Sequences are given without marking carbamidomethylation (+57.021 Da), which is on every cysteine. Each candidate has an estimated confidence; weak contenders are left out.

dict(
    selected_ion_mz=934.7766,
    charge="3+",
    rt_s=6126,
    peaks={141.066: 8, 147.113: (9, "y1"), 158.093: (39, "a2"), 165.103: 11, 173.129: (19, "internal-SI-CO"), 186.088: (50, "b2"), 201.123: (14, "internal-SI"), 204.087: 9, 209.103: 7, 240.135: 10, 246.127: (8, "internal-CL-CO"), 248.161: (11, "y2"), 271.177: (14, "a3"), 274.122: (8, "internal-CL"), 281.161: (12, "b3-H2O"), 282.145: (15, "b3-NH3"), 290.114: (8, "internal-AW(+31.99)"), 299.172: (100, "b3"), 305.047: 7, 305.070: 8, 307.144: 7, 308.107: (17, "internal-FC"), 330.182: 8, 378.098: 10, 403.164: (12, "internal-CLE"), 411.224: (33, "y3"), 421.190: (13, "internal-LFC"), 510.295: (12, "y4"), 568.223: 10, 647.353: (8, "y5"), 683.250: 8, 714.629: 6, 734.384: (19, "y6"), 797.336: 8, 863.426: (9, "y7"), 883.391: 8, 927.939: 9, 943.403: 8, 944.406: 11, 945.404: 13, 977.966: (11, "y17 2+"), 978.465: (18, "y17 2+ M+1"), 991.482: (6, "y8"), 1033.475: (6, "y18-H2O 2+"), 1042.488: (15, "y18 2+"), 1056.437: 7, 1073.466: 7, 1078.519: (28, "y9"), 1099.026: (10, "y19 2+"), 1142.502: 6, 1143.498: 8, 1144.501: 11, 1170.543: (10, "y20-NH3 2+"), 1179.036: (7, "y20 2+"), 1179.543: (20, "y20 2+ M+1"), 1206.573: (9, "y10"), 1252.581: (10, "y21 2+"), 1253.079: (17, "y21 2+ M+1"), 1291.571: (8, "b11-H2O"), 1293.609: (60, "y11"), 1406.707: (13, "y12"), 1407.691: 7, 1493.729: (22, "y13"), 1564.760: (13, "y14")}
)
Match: NALFCLETAW(+31.99)ASISQSQESHVYTK, 85%
Modified residues: dioxidation on W10; Monoisotopic mass: 2801.2967 Da; Precursor error: +4.0 ppm; Share of listed intensity explained: 77%; Bonds covered: 20 of 23; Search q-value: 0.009; Protein: Pregnancy zone protein (Pzp, Q61838); Position in protein: 1136-1159; Organism: Mus musculus; Precursor neutral mass: 2801.308 Da

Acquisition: Organism of origin: Mus musculus. The sample: material: cerebrospinal fluid. The protein sample was treated with trypsin for digestion. The measurements used Q Exactive HF as the mass spectrometer and HCD for fragmentation.